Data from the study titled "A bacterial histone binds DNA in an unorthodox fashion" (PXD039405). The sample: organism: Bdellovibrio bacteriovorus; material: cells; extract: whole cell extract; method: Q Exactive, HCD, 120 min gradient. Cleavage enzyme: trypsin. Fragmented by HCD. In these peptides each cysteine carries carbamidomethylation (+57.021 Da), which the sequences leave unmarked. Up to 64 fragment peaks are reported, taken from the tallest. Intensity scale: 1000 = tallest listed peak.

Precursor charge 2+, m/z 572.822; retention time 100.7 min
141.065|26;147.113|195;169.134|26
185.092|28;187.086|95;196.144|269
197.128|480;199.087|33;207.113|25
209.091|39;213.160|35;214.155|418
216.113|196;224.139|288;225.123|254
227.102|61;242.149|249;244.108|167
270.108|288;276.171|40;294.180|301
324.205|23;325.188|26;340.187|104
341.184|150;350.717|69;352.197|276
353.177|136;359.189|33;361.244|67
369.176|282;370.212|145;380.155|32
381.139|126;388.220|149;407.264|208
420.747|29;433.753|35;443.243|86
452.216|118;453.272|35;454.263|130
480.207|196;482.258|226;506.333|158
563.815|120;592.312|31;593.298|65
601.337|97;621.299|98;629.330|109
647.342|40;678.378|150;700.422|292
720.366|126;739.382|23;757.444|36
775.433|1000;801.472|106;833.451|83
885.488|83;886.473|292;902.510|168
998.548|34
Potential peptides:
1. QLQPGDVLFK [0.99]
Modified residues: none
Intensity explained: 62%
Cleavages seen: 7 of 9
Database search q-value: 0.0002
Organism: Bdellovibrio bacteriovorus
Precursor neutral mass: 1143.629 Da
Residues whose order the peaks leave open: Q1-L2, G5-D6
Labelled peaks:
y1: 147.11
y2: 294.18
y3: 407.26
y4: 506.33
y6: 678.38
y7: 775.43
y7++: 388.22
b2: 242.15
b3: 370.21
y2-H2O: 276.17
y8-H2O: 885.49
y8-NH3: 886.47
y8-H2O++: 443.24
b2-H2O: 224.14
b2-NH3: 225.12
b3-H2O: 352.20
b3-NH3: 353.18
b6-H2O: 621.30
b7-H2O: 720.37
b8-H2O: 833.45
a2: 214.16
precursor-H2O++: 563.82
internal VL: 213.16
internal PGD: 270.11
internal PGDV: 369.18
internal PGDVL: 482.26
internal PGDVLF: 629.33